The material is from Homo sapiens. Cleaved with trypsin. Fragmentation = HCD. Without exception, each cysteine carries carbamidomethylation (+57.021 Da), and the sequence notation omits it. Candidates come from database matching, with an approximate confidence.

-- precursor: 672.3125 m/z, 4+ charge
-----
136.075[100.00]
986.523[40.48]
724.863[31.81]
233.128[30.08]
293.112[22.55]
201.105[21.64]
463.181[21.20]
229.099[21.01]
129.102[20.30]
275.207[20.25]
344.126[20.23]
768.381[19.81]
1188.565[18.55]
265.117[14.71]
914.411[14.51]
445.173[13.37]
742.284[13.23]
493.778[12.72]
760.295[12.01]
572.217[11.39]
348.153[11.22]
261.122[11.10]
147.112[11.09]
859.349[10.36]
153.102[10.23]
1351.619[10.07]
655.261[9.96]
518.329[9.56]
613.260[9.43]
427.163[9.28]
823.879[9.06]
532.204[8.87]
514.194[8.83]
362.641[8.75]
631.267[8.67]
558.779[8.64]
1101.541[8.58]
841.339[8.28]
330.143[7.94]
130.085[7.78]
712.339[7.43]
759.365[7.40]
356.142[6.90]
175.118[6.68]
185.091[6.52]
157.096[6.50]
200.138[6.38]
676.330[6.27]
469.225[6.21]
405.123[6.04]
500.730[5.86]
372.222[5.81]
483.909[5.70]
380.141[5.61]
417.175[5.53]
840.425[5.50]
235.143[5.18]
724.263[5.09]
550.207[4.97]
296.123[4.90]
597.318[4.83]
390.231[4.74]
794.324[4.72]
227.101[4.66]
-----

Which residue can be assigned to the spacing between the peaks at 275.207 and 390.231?
Spacing 115.024 -> aspartate (D), residue mass 115.027.

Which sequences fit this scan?
1. PMPMDTSVYESPYSDPEELKDKK (prob. 99%)

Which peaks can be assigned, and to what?
imm. Y 136.075, y(12)++ 724.863, int(PY-CO) 233.128, int(YE) 293.112, a(2) 201.105, int(PYSD) 463.181, b(2) 229.099, y(1)-H2O 129.102, y(2) 275.207, int(PMD) 344.126, y(13)++ 768.381, int(YE-CO) 265.117, int(PMDT) 445.173, b(7)-H2O 742.284, y(8)++ 493.778, b(7) 760.295, b(5) 572.217, int(SPY) 348.153, int(PY) 261.122, y(1) 147.112, b(6)-H2O 655.261, y(4) 518.329, int(PMDTS) 532.204, int(SPY-H2O) 330.143, y(1)-NH3 130.085, y(13)-H2O++ 759.365, int(PEE) 356.142, int(SP) 185.091, int(SP-CO) 157.096, y(11)++ 676.330, int(PEEL) 469.225, y(3)-H2O 372.222, int(YES) 380.141, int(PEELK) 597.318, y(3) 390.231, int(PE) 227.101

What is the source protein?
Tyrosine-protein kinase ZAP-70 (ZAP70, P43403), residues 307 to 329.

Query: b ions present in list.
b2, b5 and b7.

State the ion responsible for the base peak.
Identity of m/z 136.075: imm. Y - the immonium ion of tyrosine.

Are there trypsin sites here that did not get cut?
The sequence shows 2: after K20 and K22.